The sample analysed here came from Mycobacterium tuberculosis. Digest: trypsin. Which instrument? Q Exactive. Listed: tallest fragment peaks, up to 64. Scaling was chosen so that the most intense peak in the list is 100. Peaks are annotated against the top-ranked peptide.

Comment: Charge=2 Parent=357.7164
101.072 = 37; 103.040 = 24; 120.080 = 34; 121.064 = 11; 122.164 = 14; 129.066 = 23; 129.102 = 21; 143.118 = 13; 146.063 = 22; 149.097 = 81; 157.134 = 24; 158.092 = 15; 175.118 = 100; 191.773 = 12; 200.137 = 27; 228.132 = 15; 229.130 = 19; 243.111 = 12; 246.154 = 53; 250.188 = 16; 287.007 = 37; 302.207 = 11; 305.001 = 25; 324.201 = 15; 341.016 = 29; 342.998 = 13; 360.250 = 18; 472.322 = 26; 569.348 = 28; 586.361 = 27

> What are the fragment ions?
175.12  y1
246.15  y2
472.32  y4
586.36  y5
129.07  b2
243.11  b3
158.09  y1-NH3
229.13  y2-NH3
569.35  y5-NH3
101.07  a2
200.14  int(NI-CO)
228.13  int(NI)

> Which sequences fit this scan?
GANILAR (confidence 0.90)

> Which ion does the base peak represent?
The signal at m/z 175.118 is annotated y1: the last residue (R), charge 1+.

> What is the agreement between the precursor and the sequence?
With a calculated m/z of 357.7165, the error comes to -0.2 ppm.

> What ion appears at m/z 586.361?
What appears at m/z 586.361 is y5, namely the last 5 residues (NILAR), charge 1+.

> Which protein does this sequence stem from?
3-oxoacyl-[acyl-carrier-protein] synthase 2 (kasB, P9WQD7), residues 258 to 264.